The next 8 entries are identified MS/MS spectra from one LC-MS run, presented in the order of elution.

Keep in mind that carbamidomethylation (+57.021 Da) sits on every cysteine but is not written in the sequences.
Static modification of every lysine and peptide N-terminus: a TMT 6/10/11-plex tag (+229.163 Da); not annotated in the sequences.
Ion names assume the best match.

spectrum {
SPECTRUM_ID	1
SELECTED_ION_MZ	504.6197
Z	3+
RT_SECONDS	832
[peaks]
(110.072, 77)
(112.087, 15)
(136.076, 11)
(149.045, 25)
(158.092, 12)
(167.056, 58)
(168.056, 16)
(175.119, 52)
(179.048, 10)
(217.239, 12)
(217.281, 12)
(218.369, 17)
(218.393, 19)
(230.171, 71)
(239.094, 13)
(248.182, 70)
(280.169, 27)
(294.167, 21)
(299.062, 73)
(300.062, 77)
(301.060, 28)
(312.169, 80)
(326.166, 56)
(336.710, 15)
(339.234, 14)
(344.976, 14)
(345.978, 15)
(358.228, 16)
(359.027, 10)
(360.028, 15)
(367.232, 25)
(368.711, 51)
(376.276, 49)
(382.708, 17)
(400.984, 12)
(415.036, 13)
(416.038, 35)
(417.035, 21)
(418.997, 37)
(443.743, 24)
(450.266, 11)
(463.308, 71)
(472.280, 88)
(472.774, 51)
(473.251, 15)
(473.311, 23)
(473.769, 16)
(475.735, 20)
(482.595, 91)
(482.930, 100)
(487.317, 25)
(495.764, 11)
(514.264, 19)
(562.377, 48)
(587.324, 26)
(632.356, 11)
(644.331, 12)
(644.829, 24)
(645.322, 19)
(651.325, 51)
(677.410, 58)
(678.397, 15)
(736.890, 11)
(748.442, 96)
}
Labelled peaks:
- 110.07: imm. H
- 230.17: whole tag
- 326.17: b3²⁺
- 339.23: a1
- 367.23: b1
- 376.28: y1
- 382.71: b4²⁺
- 450.27: b2-CH4SO
- 463.31: y2
- 475.74: b6²⁺
- 514.26: b2
- 562.38: y3
- 587.32: b3-CH4SO
- 651.33: b3
- 677.41: y4
- 748.44: y5
Likeliest peptide: HM[+15.9949]HIADVSK
How sure: 0.99
Modified residues: oxidation on M2 | Intensity explained: 33%

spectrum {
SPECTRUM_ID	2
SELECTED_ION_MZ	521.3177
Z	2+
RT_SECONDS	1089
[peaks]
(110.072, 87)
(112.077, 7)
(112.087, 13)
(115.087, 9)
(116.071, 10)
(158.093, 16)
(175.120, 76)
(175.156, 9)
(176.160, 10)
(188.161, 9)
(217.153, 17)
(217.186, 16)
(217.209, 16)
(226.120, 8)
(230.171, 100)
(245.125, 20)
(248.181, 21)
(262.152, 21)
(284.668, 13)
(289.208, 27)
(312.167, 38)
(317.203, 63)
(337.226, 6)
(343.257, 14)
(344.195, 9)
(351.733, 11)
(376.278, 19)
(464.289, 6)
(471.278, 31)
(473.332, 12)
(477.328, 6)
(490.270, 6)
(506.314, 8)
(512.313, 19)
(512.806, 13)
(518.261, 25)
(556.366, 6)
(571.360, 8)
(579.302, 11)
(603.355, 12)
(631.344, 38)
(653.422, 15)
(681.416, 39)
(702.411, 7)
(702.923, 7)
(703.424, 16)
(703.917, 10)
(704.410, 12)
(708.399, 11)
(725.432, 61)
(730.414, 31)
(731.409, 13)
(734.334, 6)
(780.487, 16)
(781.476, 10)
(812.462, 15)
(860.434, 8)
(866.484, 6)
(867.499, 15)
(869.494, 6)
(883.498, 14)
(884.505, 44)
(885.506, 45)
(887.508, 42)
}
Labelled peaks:
- 112.09: imm. R-NH3
- 158.09: y1-NH3
- 175.12: y1
- 230.17: whole tag
- 245.13: y2-NH3
- 262.15: y2
- 289.21: a1
- 317.20: b1
- 344.20: y3-NH3
- 464.29: int(PGPIV)
- 471.28: b3
- 512.31: p-H2O²⁺
- 512.81: p-NH3²⁺
- 571.36: y5
- 653.42: a5
- 681.42: b5
- 708.40: y7-NH3
- 725.43: y7
- 780.49: b6
Likeliest peptide: SPGPIVSR
How sure: 0.99
Modified residues: only the fixed ones | Intensity explained: 43%

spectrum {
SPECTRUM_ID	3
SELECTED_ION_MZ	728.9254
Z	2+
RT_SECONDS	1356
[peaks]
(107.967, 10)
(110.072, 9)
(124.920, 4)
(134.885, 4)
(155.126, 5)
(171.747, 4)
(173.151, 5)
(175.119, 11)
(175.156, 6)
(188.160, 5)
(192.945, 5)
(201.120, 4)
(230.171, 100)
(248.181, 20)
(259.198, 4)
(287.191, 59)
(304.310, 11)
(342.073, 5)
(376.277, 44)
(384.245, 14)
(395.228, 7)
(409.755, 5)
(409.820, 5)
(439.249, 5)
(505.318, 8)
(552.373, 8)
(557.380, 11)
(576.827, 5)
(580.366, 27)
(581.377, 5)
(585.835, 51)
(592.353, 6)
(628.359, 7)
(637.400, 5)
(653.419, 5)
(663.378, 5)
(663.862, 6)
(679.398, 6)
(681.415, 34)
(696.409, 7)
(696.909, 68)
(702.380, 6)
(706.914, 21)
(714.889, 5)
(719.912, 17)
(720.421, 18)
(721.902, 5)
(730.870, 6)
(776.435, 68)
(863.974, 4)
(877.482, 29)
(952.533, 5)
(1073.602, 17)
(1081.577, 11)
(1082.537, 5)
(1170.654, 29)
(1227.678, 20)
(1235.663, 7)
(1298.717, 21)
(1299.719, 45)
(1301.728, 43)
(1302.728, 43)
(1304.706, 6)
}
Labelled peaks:
- 230.17: whole tag
- 259.20: a1
- 287.19: b1
- 376.28: y1
- 384.25: b2
- 395.23: int(PPVT)
- 439.25: y6²⁺
- 505.32: y2
- 552.37: a4
- 576.83: y9-H2O²⁺
- 580.37: b4
- 585.84: y9²⁺
- 592.35: y3
- 653.42: a5
- 681.42: b5
- 719.91: p-H2O²⁺
- 720.42: p-NH3²⁺
- 776.44: y5
- 877.48: y6
- 952.53: b8
- 1073.60: y8
- 1081.58: b9
- 1170.65: y9
Likeliest peptide: GPPVTPSSEK
How sure: 0.99
Modified residues: only the fixed ones | Intensity explained: 55%

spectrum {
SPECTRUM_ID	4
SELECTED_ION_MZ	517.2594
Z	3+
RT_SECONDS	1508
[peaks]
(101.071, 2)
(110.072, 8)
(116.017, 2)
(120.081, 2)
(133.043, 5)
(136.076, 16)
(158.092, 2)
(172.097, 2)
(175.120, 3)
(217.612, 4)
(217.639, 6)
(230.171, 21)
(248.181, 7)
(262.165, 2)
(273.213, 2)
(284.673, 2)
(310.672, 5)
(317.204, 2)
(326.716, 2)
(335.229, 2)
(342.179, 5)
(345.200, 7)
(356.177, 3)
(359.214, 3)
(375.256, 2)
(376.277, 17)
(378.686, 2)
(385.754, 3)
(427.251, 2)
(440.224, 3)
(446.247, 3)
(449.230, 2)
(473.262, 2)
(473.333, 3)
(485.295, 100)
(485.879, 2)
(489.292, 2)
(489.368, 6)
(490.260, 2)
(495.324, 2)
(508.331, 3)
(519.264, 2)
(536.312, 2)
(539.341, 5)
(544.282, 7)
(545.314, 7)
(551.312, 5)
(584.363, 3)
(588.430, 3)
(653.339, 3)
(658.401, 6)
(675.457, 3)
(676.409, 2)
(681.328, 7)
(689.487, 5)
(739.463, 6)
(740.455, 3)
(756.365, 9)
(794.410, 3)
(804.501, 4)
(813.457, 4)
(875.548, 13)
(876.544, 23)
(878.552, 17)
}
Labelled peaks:
- 101.07: imm. Q
- 133.04: imm. C(cam)
- 136.08: imm. Y
- 158.09: y1-NH3
- 175.12: y1
- 230.17: whole tag
- 378.69: y7²⁺
- 440.22: y4-NH3
- 544.28: y5
- 681.33: b3
- 756.37: y7
- 794.41: b4
Likeliest peptide: QCYLPDSPQGR
How sure: 0.90
Modified residues: only the fixed ones | Intensity explained: 19%

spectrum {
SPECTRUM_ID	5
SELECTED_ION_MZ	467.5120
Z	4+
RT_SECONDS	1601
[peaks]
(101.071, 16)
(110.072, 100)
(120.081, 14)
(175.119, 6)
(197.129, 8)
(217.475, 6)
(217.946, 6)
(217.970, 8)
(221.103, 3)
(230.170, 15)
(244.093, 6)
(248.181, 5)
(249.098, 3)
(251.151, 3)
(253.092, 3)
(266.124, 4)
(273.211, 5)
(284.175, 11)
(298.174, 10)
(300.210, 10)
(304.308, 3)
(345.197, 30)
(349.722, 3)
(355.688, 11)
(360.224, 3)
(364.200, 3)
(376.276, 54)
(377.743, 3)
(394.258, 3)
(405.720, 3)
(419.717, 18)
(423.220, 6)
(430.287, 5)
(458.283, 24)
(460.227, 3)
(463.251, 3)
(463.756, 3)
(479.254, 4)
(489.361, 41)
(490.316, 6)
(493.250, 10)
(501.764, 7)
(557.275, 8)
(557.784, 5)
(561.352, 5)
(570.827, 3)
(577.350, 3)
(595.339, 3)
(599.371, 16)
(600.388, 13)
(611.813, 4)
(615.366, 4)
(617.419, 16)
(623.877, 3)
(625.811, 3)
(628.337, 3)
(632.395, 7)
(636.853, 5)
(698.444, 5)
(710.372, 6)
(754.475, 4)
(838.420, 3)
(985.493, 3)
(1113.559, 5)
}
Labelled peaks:
- 101.07: imm. Q
- 110.07: imm. H
- 120.08: imm. F
- 230.17: whole tag
- 244.09: int(DQ)
- 251.15: int(LH)
- 253.09: int(HD)
- 266.12: int(QH)
- 298.17: b3²⁺
- 345.20: b1
- 355.69: b4²⁺
- 376.28: y1
- 377.74: y4²⁺
- 419.72: b5²⁺
- 430.29: a2
- 458.28: b2
- 460.23: b9³⁺
- 463.25: p-NH3⁴⁺
- 489.36: y2
- 493.25: b6²⁺
- 557.28: b7²⁺
- 570.83: y7-NH3²⁺
- 595.34: b3
- 600.39: y3-NH3
- 617.42: y3
- 625.81: b8²⁺
- 628.34: y8-NH3²⁺
- 636.85: y8²⁺
- 710.37: b4
- 754.48: y4
- 838.42: b5
- 985.49: b6
- 1113.56: b7
Likeliest peptide: DLHDQFQHQLK
How sure: 0.99
Modified residues: only the fixed ones | Intensity explained: 73%

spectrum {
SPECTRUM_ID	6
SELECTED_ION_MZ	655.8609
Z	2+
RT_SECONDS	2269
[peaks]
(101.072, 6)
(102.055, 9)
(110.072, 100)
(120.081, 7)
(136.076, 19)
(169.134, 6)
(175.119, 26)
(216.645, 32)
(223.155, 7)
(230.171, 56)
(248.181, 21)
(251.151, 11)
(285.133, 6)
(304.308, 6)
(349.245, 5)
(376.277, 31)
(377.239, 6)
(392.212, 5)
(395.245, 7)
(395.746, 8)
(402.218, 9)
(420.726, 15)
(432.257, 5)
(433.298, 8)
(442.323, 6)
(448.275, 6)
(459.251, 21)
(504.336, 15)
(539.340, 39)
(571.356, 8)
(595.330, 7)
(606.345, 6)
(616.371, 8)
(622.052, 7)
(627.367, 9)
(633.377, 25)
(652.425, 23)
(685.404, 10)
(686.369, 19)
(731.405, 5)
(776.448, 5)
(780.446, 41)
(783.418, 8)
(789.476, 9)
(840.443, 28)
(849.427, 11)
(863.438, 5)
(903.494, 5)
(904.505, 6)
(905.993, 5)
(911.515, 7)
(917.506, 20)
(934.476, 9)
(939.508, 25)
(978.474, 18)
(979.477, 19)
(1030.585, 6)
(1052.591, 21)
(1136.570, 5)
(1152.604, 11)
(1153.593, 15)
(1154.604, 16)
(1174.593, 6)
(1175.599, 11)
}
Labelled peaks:
- 120.08: imm. F
- 175.12: y1
- 230.17: whole tag
- 349.25: a1
- 377.24: b1
- 448.28: b2
- 606.35: b4
- 776.45: b6
- 863.44: y8
- 934.48: y9
Likeliest peptide: FATGLGCSLR
How sure: 0.90
Modified residues: only the fixed ones | Intensity explained: 14%
Probable co-eluting peptide: NNIDYEPVHLYK, 3+, precursor 655.03. Ions: y1 376.28, y2 539.34, y3 652.43, b4 686.37, y4 789.48, b5 849.43, b6 978.47, b8 1174.59

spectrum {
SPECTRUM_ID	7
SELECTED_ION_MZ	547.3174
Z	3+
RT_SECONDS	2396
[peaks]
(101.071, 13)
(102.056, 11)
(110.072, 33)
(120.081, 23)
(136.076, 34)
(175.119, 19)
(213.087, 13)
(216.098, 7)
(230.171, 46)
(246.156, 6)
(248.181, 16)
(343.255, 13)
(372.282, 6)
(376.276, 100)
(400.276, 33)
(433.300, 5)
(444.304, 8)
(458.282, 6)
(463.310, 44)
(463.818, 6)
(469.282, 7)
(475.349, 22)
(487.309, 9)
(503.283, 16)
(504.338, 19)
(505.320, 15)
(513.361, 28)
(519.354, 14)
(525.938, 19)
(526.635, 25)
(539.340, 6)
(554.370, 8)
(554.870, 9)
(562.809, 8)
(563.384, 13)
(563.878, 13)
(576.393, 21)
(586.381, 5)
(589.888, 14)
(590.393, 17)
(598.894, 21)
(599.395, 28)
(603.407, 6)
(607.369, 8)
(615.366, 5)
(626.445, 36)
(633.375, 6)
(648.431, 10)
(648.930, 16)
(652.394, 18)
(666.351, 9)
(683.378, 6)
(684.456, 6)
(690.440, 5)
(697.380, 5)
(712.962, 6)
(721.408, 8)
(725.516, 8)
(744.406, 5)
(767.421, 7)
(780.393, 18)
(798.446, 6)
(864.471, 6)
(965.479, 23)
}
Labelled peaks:
- 102.06: imm. E
- 136.08: imm. Y
- 230.17: whole tag
- 343.26: b1
- 376.28: y1
- 444.30: b2
- 463.31: y2
- 576.39: y3
- 607.37: b3
- 721.41: b4
- 965.48: b6
Likeliest peptide: ITYNEDVLSK
How sure: 0.99
Modified residues: only the fixed ones | Intensity explained: 32%

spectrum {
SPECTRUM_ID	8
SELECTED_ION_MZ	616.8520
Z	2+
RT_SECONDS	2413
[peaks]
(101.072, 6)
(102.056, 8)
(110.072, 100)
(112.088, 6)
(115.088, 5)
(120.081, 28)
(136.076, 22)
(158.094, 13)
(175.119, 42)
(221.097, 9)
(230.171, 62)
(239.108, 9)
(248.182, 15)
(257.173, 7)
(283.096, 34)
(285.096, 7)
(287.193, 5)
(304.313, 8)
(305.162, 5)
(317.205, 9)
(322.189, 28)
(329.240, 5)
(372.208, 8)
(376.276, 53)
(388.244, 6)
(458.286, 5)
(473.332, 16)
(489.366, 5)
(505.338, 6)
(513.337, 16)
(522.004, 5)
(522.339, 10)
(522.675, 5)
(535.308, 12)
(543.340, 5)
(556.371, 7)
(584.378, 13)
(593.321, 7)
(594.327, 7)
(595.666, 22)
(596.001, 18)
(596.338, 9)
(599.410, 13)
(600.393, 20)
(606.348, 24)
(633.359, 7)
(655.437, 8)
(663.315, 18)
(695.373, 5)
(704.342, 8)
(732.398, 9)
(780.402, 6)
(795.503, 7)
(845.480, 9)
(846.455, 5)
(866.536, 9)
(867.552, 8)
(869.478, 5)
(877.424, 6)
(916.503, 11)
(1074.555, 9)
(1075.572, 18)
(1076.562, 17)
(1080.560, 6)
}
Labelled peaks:
- 112.09: imm. R-NH3
- 158.09: y1-NH3
- 175.12: y1
- 230.17: whole tag
- 317.21: b1
- 732.40: b5
- 845.48: b6
- 916.50: b7
Likeliest peptide: SWASALAAAR
How sure: 0.90
Modified residues: only the fixed ones | Intensity explained: 18%

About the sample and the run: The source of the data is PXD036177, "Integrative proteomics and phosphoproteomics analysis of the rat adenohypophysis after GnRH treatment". The sample was taken from Rattus norvegicus. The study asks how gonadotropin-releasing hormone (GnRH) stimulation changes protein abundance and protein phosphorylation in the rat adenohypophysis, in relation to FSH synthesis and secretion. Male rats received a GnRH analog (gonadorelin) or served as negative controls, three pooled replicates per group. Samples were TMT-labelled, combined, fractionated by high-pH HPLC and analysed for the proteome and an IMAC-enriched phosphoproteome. Conditions of this sample: material: adenohypophysis; multiplexed conditions: negative control and GnRH (gonadorelin) treated. The protease used was trypsin. Recorded with HCD fragmentation (instrument: Q Exactive HF).